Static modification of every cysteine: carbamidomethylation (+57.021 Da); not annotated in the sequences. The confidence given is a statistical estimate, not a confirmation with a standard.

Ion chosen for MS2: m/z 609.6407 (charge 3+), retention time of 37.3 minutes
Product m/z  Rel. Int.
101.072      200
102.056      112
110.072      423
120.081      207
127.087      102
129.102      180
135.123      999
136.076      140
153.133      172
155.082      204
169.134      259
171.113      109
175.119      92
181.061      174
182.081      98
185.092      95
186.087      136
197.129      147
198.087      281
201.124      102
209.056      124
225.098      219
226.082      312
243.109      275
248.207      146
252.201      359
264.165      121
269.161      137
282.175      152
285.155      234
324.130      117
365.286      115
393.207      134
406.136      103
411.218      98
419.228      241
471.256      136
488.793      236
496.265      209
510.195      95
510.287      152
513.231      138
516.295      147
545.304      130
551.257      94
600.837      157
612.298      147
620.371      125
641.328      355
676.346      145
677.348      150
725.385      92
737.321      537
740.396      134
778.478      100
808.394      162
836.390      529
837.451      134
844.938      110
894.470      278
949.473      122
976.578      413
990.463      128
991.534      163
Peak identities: {"y1": 153.13, "y2": 282.18, "y3": 411.22, "y4": 510.29, "y5": 641.33, "y6": 740.40, "y7": 837.45, "y7++": 419.23, "y8": 894.47, "y9++": 496.27, "b4": 285.16, "b6": 551.26, "b8": 737.32, "b9": 836.39, "b11": 990.46, "y1-H2O": 135.12, "y2-H2O": 264.17, "y3-H2O": 393.21, "a2": 101.07, "a9": 808.39, "internal GEH": 324.13, "Imm-E": 102.06, "Imm-H": 110.07}
Peptide call: AGVGEHADVPGPVMVEEK(+6) [98%]
Modified residues: a heavy SILAC label on K18
Formula: C72[13C]6H125N21O27S
Calculated mass: 1825.8976 Da
Precursor mass error: +1.5 ppm
Order taken from the database: A1-G4, E5-H6, A7-D8

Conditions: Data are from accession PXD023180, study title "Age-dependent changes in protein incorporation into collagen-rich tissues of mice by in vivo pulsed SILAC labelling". The sample comes from Mus musculus. Cleaved with trypsin. Method used for fragmentation: HCD.